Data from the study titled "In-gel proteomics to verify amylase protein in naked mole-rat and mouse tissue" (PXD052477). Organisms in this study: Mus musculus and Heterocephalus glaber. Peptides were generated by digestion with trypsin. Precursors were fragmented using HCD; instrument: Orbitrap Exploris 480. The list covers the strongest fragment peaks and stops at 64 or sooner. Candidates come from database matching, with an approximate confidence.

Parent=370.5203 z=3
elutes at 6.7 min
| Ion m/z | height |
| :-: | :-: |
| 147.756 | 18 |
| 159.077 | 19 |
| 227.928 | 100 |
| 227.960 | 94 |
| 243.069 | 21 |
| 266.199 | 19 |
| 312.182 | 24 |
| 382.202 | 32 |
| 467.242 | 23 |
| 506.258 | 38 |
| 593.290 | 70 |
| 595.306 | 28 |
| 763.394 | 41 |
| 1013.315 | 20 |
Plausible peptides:
#1 TGSTGLSGHHR: 99%
Modifications: none
Chemical formula: C44H72N18O16
Monoisotopic mass: 1108.5374 Da
Backbone bonds with an ion: 4 of 10
Stretches of unproven order: T1-G2, S3-T4, G5-L6, G8-R11
Annotation: 506.26 is y4; 593.29 is y5; 763.39 is y7; 382.20 is y7(2+); 159.08 is b2; 467.24 is y9-H2O(2+)